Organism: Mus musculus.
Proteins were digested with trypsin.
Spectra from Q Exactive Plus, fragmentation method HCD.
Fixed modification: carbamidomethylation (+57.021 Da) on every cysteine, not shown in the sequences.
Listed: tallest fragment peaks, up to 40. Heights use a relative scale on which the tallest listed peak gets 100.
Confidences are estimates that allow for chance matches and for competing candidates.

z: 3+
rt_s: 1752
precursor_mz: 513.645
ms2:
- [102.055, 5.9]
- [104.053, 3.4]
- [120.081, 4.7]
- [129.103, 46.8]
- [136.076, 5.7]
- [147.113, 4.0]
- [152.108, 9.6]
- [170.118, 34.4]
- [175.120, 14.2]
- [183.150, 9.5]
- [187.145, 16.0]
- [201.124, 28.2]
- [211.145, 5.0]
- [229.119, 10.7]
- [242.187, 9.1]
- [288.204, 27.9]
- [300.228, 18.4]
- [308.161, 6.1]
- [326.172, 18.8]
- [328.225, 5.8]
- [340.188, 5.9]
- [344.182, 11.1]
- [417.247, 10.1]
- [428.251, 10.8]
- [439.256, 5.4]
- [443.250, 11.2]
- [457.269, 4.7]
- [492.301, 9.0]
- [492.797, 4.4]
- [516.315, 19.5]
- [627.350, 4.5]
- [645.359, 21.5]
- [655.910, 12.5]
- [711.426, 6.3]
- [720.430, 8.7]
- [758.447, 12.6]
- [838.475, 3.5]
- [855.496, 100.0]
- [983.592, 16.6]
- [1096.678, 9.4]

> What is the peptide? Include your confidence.
VEK(+86.04)LKPLEVELR (90%)

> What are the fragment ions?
[(102.06, "imm E"), (175.12, "y1"), (183.15, "PL-CO internal"), (201.12, "a2"), (211.15, "PL internal"), (229.12, "b2"), (242.19, "LK internal"), (288.20, "y2"), (300.23, "K(+86.04)L-CO internal"), (326.17, "EK(+86.04)-H2O internal"), (328.23, "K(+86.04)L internal"), (340.19, "PLE internal"), (344.18, "EK(+86.04) internal"), (417.25, "y3"), (428.25, "y7++"), (439.26, "PLEV internal"), (443.25, "b3"), (457.27, "EK(+86.04)L internal"), (492.30, "y8++"), (516.32, "y4"), (627.35, "y5-H2O"), (645.36, "y5"), (655.91, "y10++"), (711.43, "y11-H2O++"), (720.43, "y11++"), (758.45, "y6"), (838.48, "y7-NH3"), (855.50, "y7"), (983.59, "y8"), (1096.68, "y9")]

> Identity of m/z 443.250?
What appears at m/z 443.250 is b3, namely the first 3 residues (VEK), charge 1+.

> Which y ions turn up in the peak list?
y1, y2, y3, y4, y5, y6, y7, y8, y9, y10 and y11.